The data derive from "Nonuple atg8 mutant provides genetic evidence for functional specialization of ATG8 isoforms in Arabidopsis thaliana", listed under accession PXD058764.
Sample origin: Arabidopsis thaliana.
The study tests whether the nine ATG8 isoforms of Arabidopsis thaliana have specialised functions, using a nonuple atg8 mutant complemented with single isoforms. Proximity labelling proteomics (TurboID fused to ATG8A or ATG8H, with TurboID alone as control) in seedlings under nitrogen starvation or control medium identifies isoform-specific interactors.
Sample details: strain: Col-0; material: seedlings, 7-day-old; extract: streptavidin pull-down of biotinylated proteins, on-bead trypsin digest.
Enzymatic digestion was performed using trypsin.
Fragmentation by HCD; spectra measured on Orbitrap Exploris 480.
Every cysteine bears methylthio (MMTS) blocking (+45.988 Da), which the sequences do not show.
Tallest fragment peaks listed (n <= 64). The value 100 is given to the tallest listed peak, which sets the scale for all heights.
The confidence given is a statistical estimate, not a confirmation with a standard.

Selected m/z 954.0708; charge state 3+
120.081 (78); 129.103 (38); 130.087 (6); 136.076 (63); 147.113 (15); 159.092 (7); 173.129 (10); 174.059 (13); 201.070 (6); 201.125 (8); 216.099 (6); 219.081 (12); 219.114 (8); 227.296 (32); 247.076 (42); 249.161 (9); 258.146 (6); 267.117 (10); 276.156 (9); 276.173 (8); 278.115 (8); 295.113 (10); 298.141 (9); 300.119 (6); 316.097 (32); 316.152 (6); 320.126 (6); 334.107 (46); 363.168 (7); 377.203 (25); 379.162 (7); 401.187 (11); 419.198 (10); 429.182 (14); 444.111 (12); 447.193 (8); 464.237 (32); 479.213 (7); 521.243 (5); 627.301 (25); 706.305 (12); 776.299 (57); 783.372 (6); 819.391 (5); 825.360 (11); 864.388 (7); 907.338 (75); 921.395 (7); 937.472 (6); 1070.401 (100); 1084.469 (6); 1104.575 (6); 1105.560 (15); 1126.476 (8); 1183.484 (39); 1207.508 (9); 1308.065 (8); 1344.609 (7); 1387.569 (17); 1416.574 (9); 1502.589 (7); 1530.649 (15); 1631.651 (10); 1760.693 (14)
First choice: MDSLYNTFKEEDGFLYMCYSTEK (confidence 0.99)
Modifications: only the fixed ones; Bonds covered: 16 of 22; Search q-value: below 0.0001; Observed mass: 2859.191 Da; Residues whose order the peaks leave open: M1-D2, Y5-K9, E11-D12
Identified fragments: 120.081 is imm F | 129.103 is y1-H2O | 130.087 is y1-NH3 | 136.076 is imm Y | 147.113 is y1 | 173.129 is int SL-CO | 201.125 is int SL | 216.099 is int NT | 219.081 is a2 | 247.076 is b2 | 258.146 is y2-H2O | 267.117 is int YM-CO | 276.156 is y2 | 276.173 is int FK | 278.115 is int YN | 295.113 is int YM | 298.141 is int DSL-H2O | 316.097 is b3-H2O | 316.152 is int DSL | 320.126 is int DGF | 334.107 is b3 | 363.168 is int NTF | 377.203 is y3 | 379.162 is int YNT | 419.198 is a4 | 429.182 is b4-H2O | 444.111 is int YMC | 447.193 is b4 | 464.237 is y4 | 479.213 is int DSLY | 627.301 is y5 | 776.299 is y6 | 907.338 is y7 | 1070.401 is y8 | 1183.484 is y9 | 1207.508 is y19++ | 1387.569 is y11 | 1530.649 is b13 | 1631.651 is y13 | 1760.693 is y14